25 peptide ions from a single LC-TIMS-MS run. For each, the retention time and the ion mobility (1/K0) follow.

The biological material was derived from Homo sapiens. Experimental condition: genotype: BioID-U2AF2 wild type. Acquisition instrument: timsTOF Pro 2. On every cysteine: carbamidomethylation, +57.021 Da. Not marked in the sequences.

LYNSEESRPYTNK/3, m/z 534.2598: 28.0 min, 1/K0 0.849
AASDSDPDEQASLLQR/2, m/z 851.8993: 49.4 min, 1/K0 1.072
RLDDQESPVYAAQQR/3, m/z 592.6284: 39.5 min, 1/K0 0.919
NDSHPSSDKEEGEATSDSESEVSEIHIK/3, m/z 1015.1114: 44.1 min, 1/K0 1.072
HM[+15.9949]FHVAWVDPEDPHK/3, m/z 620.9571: 50.1 min, 1/K0 0.917
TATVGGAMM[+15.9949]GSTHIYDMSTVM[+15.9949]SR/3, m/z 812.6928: 58.4 min, 1/K0 1.075
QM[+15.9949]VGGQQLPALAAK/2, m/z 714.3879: 54.0 min, 1/K0 1.018
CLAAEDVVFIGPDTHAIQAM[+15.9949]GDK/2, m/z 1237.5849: 74.2 min, 1/K0 1.353
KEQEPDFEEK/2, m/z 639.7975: 31.7 min, 1/K0 0.952
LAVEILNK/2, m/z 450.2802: 57.3 min, 1/K0 0.811
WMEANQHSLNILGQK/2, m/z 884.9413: 61.6 min, 1/K0 1.173
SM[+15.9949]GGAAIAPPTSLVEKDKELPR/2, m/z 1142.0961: 57.8 min, 1/K0 1.273
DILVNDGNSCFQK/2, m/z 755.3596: 56.3 min, 1/K0 1.036
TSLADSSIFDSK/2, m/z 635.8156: 60.0 min, 1/K0 0.975
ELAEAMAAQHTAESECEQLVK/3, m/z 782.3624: 62.0 min, 1/K0 1.063
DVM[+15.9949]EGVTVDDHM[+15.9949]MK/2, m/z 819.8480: 40.5 min, 1/K0 1.106
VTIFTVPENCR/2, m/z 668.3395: 61.9 min, 1/K0 0.975
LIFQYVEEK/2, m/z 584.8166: 64.8 min, 1/K0 0.956
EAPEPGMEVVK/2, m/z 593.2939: 46.1 min, 1/K0 0.931
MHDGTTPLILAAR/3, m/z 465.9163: 54.7 min, 1/K0 0.751
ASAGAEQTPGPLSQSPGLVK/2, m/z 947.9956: 57.3 min, 1/K0 1.140
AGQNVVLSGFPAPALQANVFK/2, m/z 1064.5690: 90.2 min, 1/K0 1.281
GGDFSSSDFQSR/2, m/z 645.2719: 41.0 min, 1/K0 0.947
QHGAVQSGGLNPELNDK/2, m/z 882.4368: 36.9 min, 1/K0 1.110
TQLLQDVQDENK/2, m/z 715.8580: 49.3 min, 1/K0 1.020